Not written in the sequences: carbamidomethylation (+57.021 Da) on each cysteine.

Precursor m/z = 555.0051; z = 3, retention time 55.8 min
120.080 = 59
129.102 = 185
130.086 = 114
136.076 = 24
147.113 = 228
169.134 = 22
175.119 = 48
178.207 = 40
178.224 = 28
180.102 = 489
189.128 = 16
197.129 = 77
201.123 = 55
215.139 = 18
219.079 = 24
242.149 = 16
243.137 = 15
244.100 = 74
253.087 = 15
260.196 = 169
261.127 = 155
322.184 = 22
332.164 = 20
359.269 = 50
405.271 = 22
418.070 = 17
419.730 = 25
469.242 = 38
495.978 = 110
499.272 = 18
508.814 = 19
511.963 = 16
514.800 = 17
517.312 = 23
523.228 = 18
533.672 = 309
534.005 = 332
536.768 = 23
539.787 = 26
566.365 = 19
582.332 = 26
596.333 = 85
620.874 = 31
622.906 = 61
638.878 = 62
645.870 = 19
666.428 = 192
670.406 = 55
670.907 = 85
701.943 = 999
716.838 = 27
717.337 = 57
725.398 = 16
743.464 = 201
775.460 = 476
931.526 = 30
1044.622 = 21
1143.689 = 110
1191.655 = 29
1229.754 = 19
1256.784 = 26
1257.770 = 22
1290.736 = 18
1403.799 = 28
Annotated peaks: y1+ at 147.11 | y2+ at 260.20 | y3+ at 359.27 | y9++ at 566.37 | y10++ at 622.91 | y11++ at 666.43 | y12++ at 701.94 | y13++ at 775.46 | y13+++ at 517.31 | b2+ at 261.13 | b3+ at 332.16 | b9++ at 514.80 | b10+ at 1191.66 | b10++ at 596.33 | b12+ at 1403.80 | y1-H2O+ at 129.10 | y1-NH3+ at 130.09 | y13-CH4SO++ at 743.46 | b2-CH4SO+ at 197.13 | b6-CH4SO+ at 582.33 | precursor-CH4SO+++ at 533.67 | internal SL at 201.12 | internal M[Oxidation]A at 219.08 | imm(Y) at 136.08 | precursor-CH4SO+++ 13C at 534.01
Putative peptide: IM[Oxidation]ASLNLLRYLVIK (confidence 99%)
Formula: C77H135N19O19S | Monoisotopic mass: 1661.9902 Da | Mass error: +1.9 ppm | Backbone bonds with an ion: 10 of 13 | Neutral mass: 1661.993 Da | Order not fixed by the main ion series: N6-R9

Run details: Sample details: run type: standard; material: synthetic tryptic peptide pool. Data were collected with HCD fragmentation on Orbitrap Fusion ETD. The sample consists of synthetic peptides.